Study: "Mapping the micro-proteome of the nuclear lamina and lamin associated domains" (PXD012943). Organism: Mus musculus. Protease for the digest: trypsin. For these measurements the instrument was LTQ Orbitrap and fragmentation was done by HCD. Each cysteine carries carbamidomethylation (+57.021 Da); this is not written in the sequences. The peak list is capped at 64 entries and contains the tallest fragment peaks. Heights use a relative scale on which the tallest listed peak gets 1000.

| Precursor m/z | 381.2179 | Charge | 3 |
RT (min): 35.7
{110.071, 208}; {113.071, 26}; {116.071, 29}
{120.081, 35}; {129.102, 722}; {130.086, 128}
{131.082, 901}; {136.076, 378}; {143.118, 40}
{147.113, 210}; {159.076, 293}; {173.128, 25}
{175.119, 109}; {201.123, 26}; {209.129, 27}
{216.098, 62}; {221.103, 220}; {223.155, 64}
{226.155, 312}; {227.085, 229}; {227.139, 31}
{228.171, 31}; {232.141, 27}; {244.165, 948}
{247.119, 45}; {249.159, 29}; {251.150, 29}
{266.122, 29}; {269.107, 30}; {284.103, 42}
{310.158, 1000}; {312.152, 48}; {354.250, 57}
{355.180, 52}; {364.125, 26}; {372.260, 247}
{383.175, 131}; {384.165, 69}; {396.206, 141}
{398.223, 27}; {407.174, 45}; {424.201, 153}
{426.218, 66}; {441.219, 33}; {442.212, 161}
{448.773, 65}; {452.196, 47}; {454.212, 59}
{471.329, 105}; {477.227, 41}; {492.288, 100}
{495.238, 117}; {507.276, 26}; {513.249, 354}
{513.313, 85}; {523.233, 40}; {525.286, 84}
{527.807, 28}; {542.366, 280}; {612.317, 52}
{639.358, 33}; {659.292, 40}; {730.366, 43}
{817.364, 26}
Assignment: SASK(bio)AVKPK
Estimated confidence: high, 90%
Molecular formula: C50H88N14O14S
Calculated monoisotopic mass: 1140.6325 Da
Share of listed intensity explained: 55%
Cleavages seen: 8 of 8
Observed mass: 1140.632 Da
Residues the ladder does not order: none
Ions assigned:
m/z 147.113: y1
m/z 244.165: y2
m/z 372.260: y3
m/z 471.329: y4
m/z 542.366: y5
m/z 448.773: y6^2
m/z 492.288: y7^2
m/z 527.807: y8^2
m/z 159.076: b2
m/z 129.102: y1-18
m/z 130.086: y1-17
m/z 226.155: y2-18
m/z 227.139: y2-17
m/z 354.250: y3-18
m/z 131.082: a2
m/z 495.238: internal ASK(bio)-18
m/z 513.249: internal ASK(bio)
m/z 525.286: internal K(bio)AV
m/z 612.317: internal SK(bio)AV